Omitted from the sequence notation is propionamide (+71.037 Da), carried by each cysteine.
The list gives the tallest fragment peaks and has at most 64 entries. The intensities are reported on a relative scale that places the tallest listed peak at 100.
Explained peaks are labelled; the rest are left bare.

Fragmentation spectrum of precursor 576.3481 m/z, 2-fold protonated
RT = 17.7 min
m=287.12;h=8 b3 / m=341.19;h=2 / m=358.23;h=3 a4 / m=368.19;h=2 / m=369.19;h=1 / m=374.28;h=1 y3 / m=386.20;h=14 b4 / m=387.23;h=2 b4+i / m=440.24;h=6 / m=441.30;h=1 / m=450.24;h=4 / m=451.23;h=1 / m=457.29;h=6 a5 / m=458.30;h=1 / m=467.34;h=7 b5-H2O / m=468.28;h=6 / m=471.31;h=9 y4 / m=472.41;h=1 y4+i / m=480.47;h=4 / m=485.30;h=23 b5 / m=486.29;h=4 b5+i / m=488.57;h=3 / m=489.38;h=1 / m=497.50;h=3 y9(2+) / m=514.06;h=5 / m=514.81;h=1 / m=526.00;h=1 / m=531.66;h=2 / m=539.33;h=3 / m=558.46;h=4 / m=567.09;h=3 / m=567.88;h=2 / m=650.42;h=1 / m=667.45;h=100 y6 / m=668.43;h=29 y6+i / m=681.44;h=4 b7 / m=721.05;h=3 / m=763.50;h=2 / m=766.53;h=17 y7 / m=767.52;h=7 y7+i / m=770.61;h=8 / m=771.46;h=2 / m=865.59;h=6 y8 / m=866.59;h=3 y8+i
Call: TGQVVPVPARK (0.99)
PTMs: none; Cleavages seen: 6 of 10; Measured neutral mass: 1150.682 Da; Residues whose order the peaks leave open: T1-G2, P6-V7, A9-K11

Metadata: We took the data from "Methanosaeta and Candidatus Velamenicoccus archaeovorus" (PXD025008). Sample details: run type: fraction series; organism: Methanosaeta and Candidatus Velamenicoccus archaeovorus (enrichment culture); material: cells; medium: methanogenic medium with limonene as carbon source; extract: 10 000 S pellet (10kS cells); fraction: gel slice 10. Proteins were subjected to digestion with trypsin. Instrument and fragmentation method: LTQ Orbitrap Velos, CID. Expect fragment mass errors of up to 0.5 m/z.